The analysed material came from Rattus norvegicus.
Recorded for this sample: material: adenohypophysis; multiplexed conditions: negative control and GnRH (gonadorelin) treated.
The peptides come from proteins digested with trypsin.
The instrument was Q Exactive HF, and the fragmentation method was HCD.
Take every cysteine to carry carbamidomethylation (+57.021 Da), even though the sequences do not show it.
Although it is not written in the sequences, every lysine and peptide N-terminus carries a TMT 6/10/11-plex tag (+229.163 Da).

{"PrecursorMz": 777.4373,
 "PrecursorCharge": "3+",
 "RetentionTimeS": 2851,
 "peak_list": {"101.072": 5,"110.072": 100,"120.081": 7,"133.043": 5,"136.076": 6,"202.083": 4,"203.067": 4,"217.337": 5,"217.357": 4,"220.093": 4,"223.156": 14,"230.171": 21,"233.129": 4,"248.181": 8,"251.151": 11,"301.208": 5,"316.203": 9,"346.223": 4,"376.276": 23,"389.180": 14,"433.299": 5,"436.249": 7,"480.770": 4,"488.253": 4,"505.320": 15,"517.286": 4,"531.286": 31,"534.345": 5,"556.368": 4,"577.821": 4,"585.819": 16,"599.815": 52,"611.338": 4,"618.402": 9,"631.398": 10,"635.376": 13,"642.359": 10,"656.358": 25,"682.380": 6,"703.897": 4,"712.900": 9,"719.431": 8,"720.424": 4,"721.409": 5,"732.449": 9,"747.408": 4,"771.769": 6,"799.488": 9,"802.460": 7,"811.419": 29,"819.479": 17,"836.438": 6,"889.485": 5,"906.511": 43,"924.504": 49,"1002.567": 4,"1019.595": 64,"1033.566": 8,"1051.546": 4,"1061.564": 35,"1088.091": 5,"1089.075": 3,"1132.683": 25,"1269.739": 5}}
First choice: AFYAELHHIISSNLEK
Estimated probability: 0.99
Calculated monoisotopic mass: 2329.2836 Da
Measured neutral mass: 2329.290 Da
Identified fragments: 110.072 [imm H], 120.081 [imm F], 136.076 [imm Y], 202.083 [internal-SN], 223.156 [internal-LH-28], 230.171 [intact tag], 251.151 [internal-LH], 301.208 [b1], 376.276 [y1], 505.320 [y2], 531.286 [b7^2], 599.815 [b8^2], 611.338 [b3], 618.402 [y3], 635.376 [y9^2], 656.358 [b9^2], 682.380 [b4], 703.897 [y10^2], 712.900 [b10^2], 732.449 [y4], 747.408 [b11-18^2], 771.769 [precursor-17^3], 802.460 [y5-17], 811.419 [b5], 819.479 [y5], 889.485 [y6-17], 906.511 [y6], 924.504 [b6], 1002.567 [y7-17], 1019.595 [y7], 1033.566 [a7], 1061.564 [b7], 1132.683 [y8], 1269.739 [y9]